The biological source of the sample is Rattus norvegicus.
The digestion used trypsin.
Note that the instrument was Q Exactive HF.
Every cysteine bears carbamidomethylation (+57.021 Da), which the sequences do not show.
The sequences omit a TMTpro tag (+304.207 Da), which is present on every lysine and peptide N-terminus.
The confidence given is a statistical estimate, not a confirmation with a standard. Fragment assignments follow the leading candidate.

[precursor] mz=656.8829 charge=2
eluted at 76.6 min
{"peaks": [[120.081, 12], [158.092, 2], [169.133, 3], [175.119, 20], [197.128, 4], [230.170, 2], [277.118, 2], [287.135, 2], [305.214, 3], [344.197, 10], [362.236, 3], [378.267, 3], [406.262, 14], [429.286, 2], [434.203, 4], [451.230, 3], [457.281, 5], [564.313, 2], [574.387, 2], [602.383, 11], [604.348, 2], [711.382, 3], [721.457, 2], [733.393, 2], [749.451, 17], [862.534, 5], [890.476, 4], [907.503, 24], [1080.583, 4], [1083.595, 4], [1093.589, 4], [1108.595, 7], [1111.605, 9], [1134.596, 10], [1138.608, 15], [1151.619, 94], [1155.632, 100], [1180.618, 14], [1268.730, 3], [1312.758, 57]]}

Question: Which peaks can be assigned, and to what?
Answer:
* 175.119 = y1
* 451.230 = y3
* 564.313 = y4
* 711.382 = y5
* 907.503 = y7
* 406.262 = b1
* 602.383 = b3
* 749.451 = b4
* 862.534 = b5
* 158.092 = y1-NH3
* 287.135 = y2-NH3
* 434.203 = y3-NH3
* 890.476 = y7-NH3
* 378.267 = a1
* 574.387 = a3
* 721.457 = a4
* 1312.758 = p
* 344.197 = PVF internal
* 457.281 = PVFI internal
* 604.348 = PVFIF internal
* 733.393 = PVFIFE internal
* 120.081 = imm. F
* 305.214 = cleaved tag

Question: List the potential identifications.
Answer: TPVFIFER
Estimated confidence: confident
Alternatives: nothing close

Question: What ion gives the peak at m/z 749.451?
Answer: That peak, m/z 749.451, is b4: the first 4 residues (TPVF), charge 1+.

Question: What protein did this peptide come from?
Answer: E3 ubiquitin-protein ligase UBR4 (Ubr4, Q2TL32), residues 4338 to 4345.

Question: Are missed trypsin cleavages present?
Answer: No, none.

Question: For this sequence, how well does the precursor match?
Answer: The calculated m/z equals 656.8829; accordingly, the error equals +0.1 ppm.